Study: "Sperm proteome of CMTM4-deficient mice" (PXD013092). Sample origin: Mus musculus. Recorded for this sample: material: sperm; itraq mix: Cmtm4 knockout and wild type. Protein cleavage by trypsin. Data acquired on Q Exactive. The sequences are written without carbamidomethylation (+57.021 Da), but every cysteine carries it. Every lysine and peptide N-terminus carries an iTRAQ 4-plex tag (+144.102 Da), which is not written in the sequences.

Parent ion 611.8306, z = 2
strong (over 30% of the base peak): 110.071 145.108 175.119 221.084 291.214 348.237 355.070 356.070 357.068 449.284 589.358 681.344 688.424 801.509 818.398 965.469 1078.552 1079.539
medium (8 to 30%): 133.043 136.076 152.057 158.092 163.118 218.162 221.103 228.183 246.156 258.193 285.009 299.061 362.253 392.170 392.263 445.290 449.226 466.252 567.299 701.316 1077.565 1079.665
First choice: LFHNTPGHR
Estimated confidence: near certain, 99%
Not ruled out: none
Mods: only the fixed ones
Molecular formula: C52[13C]3H83N18[15N]O13
Error: -1.8 ppm
Matched intensity: 37%
Source protein: Transducin beta-like protein 2 (Tbl2, Q9R099)
Position in protein: 393-401
Ion assignments: 175.119 (y1); 466.252 (y4); 567.299 (y5); 681.344 (y6); 818.398 (y7); 965.469 (y8); 258.193 (b1); 158.092 (y1-NH3); 449.226 (y4-NH3); 110.071 (imm H); 145.108 (cleaved tag)